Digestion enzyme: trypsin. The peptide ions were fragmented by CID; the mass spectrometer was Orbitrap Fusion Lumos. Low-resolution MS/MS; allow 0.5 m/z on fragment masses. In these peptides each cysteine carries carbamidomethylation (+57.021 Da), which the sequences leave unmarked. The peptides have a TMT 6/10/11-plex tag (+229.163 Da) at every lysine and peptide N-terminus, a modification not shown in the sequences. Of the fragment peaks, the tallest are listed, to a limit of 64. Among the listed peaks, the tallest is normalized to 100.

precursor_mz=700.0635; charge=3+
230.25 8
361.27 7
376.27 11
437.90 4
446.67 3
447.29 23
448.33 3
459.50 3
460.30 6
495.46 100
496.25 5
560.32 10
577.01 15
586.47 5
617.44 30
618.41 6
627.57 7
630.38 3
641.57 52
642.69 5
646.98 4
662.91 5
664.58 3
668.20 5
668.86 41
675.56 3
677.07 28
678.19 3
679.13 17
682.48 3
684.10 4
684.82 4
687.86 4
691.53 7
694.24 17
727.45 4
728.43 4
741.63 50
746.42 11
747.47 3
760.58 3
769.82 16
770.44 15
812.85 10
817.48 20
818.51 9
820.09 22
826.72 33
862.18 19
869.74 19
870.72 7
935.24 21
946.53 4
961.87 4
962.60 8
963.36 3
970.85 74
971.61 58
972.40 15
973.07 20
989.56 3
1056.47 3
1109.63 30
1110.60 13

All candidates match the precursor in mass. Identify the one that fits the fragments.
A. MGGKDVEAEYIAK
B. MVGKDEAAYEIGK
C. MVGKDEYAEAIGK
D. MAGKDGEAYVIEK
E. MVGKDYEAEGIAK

The answer is E, MVGKDYEAEGIAK.

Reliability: near certain
Marked peaks: 361.27 b1, 376.27 y1, 437.90 b4^2, 447.29 y2, 448.33 y2 M+1, 460.30 b2, 495.46 b5^2, 560.32 y3, 577.01 b6^2, 617.44 y4, 618.41 y4 M+1, 641.57 b7^2, 677.07 b8^2, 694.24 parent-H2O^3, 741.63 b9^2, 746.42 y5, 747.47 y5 M+1, 769.82 b10^2, 817.48 y6, 818.51 y6 M+1, 820.09 y11^2, 826.72 b11^2, 862.18 b12^2, 869.74 y12^2, 946.53 y7, 989.56 b5, 1109.63 y8, 1110.60 y8 M+1